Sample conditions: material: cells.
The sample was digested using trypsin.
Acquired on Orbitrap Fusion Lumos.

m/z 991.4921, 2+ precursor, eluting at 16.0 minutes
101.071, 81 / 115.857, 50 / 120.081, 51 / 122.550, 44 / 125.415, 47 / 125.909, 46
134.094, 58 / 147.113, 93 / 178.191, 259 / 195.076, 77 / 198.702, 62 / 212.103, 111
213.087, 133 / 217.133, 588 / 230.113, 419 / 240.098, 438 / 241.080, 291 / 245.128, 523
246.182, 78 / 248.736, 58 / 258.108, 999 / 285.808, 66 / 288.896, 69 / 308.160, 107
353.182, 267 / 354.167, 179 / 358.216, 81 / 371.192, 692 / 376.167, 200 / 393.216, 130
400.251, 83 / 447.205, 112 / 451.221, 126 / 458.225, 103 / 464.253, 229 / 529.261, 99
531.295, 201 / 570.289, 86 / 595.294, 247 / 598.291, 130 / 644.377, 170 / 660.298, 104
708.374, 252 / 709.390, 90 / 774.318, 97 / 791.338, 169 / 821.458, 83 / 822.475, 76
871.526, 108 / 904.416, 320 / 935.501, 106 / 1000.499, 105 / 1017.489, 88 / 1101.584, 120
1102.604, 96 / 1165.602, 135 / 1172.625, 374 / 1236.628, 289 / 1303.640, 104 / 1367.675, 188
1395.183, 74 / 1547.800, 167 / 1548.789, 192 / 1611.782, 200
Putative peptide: QELPFMATENIIMAM[+15.9949]VK (prob. 99%)
Modified residues: oxidation on M15
Molecular formula: C87H144N20O26S3
Calculated mass: 1980.9723 Da
Mass error: -1.3 ppm
Cleavages seen: 13 of 16
Fragment matches:
147.11 y1+
246.18 y2+
393.22 y3+
464.25 y4+
595.29 y5+
708.37 y6+
821.46 y7+
935.50 y8+
1165.60 y10+
1236.63 y11+
1367.68 y12+
1611.78 y14+
258.11 b2+
371.19 b3+
531.30 y5-CH4SO+
644.38 y6-CH4SO+
1547.80 y14-CH4SO+
240.10 b2-H2O+
241.08 b2-NH3+
353.18 b3-H2O+
354.17 b3-NH3+
451.22 b4-NH3+
598.29 b5-NH3+
101.07 a1+
230.11 a2+
217.13 int PF-CO
245.13 int PF
358.22 int IIM
376.17 int PFM
447.21 int PFMA
458.23 int TENI
120.08 F immonium